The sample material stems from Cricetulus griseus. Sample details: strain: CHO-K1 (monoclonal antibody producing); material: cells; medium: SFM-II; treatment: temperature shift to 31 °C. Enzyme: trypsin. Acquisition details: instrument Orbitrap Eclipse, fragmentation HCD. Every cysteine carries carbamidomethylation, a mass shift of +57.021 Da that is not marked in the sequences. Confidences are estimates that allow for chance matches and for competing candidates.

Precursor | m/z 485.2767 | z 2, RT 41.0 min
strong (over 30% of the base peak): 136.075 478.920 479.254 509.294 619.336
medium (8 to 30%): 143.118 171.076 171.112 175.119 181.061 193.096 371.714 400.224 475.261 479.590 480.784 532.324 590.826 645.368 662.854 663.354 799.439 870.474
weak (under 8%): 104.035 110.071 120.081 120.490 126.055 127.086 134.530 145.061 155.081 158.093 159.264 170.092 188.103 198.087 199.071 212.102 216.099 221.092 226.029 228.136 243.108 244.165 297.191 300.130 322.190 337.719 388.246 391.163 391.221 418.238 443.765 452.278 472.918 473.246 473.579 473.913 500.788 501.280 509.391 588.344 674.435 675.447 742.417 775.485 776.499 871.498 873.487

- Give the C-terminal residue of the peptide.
  Residue: arginine (R).

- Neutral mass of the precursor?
  968.539 Da = 2 × (m/z − 1.00728).

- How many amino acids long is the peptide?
  11 amino acid residues.

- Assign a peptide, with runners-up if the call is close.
  VAGPGLGSGVR (0.99)

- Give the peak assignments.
  * 175.119 = y(1)
* 418.238 = y(4)
* 475.261 = y(5)
* 588.344 = y(6)
* 645.368 = y(7)
* 742.417 = y(8)
* 371.714 = y(8)²⁺
* 799.439 = y(9)
* 400.224 = y(9)²⁺
* 870.474 = y(10)
* 171.112 = b(2)
* 228.136 = b(3)
* 158.093 = y(1)-NH3
* 391.221 = y(9)-H2O²⁺
* 143.118 = a(2)
* 212.102 = int. GPG

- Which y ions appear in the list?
  y1, y4, y5, y6, y7, y8, y9 and y10.